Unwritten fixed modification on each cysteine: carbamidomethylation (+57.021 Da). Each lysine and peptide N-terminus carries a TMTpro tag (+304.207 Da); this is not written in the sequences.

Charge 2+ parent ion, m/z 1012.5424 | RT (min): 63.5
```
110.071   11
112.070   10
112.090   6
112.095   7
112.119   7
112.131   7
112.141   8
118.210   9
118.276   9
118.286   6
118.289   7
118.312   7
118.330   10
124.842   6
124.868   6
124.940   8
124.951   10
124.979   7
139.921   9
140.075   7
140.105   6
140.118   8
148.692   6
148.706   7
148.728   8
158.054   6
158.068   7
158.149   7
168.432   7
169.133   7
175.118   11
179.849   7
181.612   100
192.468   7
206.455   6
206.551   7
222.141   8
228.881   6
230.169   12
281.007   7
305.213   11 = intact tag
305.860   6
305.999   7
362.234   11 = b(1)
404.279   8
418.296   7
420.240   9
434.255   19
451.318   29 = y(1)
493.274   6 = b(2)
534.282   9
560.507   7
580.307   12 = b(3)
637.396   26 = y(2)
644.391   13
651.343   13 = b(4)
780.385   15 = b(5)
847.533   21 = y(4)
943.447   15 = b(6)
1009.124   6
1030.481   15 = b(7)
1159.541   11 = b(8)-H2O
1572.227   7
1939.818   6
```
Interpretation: GMSAEYSFPIWK
Match confidence: firm, 99%
Chemical formula: C83[13C]14H144N16[15N]4O24S
Error: -1.6 ppm
Bonds covered: 10 of 11
From protein: Sorting and assembly machinery component 50 homolog (SAMM50, Q9Y512)
Protein's organism: Homo sapiens
Neutral mass: 2023.070 Da

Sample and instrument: The sample was obtained from Homo sapiens. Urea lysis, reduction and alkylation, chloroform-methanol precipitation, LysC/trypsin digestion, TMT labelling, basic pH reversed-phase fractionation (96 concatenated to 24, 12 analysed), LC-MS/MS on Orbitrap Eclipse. Recorded for this sample: material: Merkel cell carcinoma cells. Digestion of the proteins employed trypsin. Instrument = Orbitrap Eclipse; fragmentation = HCD.